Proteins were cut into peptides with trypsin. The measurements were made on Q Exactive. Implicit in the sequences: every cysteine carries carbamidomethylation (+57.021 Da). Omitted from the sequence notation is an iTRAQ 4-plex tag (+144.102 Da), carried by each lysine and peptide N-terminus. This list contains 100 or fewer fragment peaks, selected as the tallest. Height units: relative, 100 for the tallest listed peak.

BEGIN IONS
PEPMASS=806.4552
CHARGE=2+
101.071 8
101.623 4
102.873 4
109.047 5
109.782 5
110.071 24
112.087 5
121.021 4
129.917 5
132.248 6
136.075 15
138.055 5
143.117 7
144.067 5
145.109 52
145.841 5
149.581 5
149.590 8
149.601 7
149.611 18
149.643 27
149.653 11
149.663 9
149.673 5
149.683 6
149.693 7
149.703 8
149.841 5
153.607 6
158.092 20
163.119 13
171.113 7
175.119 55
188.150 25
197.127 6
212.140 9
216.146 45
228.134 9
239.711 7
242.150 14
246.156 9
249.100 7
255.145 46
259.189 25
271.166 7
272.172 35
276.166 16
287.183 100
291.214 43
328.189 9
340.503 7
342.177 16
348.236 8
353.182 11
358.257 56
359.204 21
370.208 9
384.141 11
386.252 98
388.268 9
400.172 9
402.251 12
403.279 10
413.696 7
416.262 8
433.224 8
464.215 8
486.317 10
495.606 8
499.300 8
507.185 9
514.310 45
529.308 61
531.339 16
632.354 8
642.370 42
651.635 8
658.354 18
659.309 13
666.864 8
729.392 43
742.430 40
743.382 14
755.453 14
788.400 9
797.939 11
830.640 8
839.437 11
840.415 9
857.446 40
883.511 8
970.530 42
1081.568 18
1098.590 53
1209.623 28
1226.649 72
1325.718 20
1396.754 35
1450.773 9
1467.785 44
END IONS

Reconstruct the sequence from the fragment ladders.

Precursor (2+) at m/z 806.4552: neutral mass 1610.896 Da.

The y ions, taken from the C-terminus, build up from water plus a proton (19.018):
y1 175.119: +156.101 = R
y2 272.172: +97.053 = P
y3 359.204: +87.032 = S
y5 529.308: +170.104 = a gap (could be A + V, or G + L/I, in either order)
y6 658.354: +129.046 = E
y7 729.392: +71.038 = A
y8 857.446: +128.054 = Q
y9 970.530: +113.084 = L/I
y10 1098.590: +128.060 = Q
y11 1226.649: +128.059 = Q
y12 1325.718: +99.069 = V
y13 1396.754: +71.036 = A
The whole peptide (MH+) lies 215.15 above the last y ion, matching A with the terminal +144.10

From a start of one proton (1.007), the b ions read from the N-terminal end:
b1 216.146: +215.139 = A with the terminal +144.10
b2 287.183: +71.037 = A
b3 386.252: +99.069 = V
b4 514.310: +128.058 = Q
b5 642.370: +128.060 = Q
b6 755.453: +113.083 = L/I
b7 883.511: +128.058 = Q

Putting the steps together: AAVQQLQAE[170.104]SPR. This is not a full sequence. Mass does not tell L from I, so L stands for either.

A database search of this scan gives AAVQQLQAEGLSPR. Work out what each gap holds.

Gap 170.104 -> GL (170.106)
The whole peptide comes to 1610.886 Da, against 1610.896 measured.

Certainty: fairly high, 90%
Peak identities: 101.071 (imm. Q); 112.087 (imm. R-NH3); 143.117 (int. AV-CO); 145.109 (whole tag); 158.092 (y1-NH3); 171.113 (int. AV); 175.119 (y1); 188.150 (a1); 216.146 (b1); 228.134 (int. VQ); 242.150 (int. QL); 255.145 (y2-NH3); 259.189 (a2); 272.172 (y2); 287.183 (b2); 342.177 (y3-NH3); 358.257 (a3); 359.204 (y3); 370.208 (int. QQL); 386.252 (b3); 486.317 (a4); 514.310 (b4); 529.308 (y5); 642.370 (b5); 658.354 (y6); 729.392 (y7); 755.453 (b6); 797.939 (p-NH3(2+)); 839.437 (y8-H2O); 840.415 (y8-NH3); 857.446 (y8); 883.511 (b7); 970.530 (y9); 1081.568 (y10-NH3); 1098.590 (y10); 1209.623 (y11-NH3); 1226.649 (y11); 1325.718 (y12); 1396.754 (y13)